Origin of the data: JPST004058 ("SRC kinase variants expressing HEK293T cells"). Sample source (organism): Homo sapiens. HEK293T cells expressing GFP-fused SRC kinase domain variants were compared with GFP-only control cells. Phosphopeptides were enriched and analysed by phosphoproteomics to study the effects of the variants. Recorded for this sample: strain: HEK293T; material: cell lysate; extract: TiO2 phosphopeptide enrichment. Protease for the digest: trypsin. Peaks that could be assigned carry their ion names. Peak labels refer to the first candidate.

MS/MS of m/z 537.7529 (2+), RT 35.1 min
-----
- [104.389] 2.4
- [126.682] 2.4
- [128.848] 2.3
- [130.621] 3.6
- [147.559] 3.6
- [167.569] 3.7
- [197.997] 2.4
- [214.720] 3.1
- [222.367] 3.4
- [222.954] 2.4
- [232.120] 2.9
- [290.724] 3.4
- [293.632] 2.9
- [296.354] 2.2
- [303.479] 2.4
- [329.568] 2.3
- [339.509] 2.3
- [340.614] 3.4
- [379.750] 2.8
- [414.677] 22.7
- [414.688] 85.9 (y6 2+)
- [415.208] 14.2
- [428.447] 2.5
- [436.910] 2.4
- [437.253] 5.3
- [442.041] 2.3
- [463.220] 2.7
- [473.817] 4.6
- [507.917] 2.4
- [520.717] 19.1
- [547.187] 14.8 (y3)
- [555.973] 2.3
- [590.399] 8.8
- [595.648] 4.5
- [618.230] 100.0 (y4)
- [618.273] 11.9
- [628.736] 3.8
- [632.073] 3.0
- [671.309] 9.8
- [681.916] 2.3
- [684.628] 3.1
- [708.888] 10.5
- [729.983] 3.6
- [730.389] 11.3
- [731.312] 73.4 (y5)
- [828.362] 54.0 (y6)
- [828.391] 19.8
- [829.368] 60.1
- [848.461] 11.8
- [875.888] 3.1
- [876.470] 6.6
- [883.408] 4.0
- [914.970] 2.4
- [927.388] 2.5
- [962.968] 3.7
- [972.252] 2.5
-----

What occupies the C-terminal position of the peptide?
Arginine, symbol R.

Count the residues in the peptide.
It has 8 residues.

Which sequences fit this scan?
  VFPLAEY[Phospho]R [95%]

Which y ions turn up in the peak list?
y3, y4, y5 and y6.

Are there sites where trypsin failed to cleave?
None.

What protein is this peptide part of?
Transcriptional regulator Kaiso (ZBTB33, Q86T24), residues 530 to 537.

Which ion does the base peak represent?
The peak at m/z 618.230 belongs to y4, i.e. the last 4 residues (AEYR), charge 1+.